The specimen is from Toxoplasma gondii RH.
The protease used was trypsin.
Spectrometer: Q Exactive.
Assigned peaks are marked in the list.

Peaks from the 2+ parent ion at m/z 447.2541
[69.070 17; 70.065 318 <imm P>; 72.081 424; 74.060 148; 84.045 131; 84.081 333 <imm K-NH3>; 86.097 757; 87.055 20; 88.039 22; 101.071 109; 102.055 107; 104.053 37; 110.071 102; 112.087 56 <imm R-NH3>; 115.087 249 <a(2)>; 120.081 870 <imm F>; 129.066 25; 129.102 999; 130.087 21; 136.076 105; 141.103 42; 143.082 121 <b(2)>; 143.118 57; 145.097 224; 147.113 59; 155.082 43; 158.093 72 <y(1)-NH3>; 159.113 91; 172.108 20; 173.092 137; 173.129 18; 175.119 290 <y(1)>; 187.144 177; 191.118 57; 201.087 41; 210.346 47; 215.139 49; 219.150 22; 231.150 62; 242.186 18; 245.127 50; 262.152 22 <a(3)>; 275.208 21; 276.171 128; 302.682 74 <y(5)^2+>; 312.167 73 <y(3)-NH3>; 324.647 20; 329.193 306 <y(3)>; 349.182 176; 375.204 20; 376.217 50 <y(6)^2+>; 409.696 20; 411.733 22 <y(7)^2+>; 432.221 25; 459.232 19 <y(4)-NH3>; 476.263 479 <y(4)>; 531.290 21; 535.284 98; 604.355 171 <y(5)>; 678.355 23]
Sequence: AAFKFPGR (0.99)
Mods: none
Chemical formula: C43H64N12O9
Matched intensity: 42%
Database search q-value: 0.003
From protein: 60S ribosomal protein L10, putative (BN1205_082480, B9PTX0)
Protein positions: 155-162
Residues whose order the peaks leave open: P6-G7